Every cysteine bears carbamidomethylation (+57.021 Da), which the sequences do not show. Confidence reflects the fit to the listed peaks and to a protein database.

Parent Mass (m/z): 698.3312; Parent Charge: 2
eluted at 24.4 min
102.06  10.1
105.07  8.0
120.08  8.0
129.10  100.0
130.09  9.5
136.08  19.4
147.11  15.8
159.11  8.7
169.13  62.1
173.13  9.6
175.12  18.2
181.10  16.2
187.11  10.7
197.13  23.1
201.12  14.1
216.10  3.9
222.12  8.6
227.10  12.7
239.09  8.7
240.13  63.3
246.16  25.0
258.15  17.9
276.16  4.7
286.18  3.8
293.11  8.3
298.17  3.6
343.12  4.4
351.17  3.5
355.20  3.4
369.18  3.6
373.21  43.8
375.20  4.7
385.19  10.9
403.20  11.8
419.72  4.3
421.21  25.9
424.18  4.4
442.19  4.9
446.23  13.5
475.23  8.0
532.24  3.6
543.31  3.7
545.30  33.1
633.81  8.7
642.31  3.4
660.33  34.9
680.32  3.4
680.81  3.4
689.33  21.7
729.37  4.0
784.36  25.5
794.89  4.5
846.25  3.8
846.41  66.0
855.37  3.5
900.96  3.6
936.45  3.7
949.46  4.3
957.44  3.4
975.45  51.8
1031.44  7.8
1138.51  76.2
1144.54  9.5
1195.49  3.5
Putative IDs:
  EKYEWDVAEAR (prob. 99%)
Mods: none | Formula: C62H90N16O21 | Theoretical neutral mass: 1394.6466 Da | Precursor mass error: +0.9 ppm | Protein: Elongation factor 2 (EEF2, P13639) | Residues the ladder does not order: none
Fragment ions: a1 = 102.06 | imm(Y) = 136.08 | y1 = 175.12 | b2-H2O = 240.13 | y2 = 246.16 | b2 = 258.15 | YE internal = 293.11 | y3 = 375.20 | b3-H2O = 403.20 | b3 = 421.21 | y4 = 446.23 | b4-H2O = 532.24 | y5 = 545.30 | y10^2 = 633.81 | y6 = 660.33 | prec-H2O^2 = 689.33 | y7 = 846.41 | y8-H2O = 957.44 | y8 = 975.45 | y9 = 1138.51

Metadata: The sample comes from Homo sapiens. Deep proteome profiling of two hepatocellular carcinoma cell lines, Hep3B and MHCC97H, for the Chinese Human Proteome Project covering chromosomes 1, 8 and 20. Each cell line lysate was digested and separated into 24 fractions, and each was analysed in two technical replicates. The sample: run type: fraction series; strain: MHCC97H; material: cells; health: hepatocellular carcinoma; method: Q Exactive, data-dependent LC-MS/MS; fraction: fraction 18. Method used for fragmentation: HCD.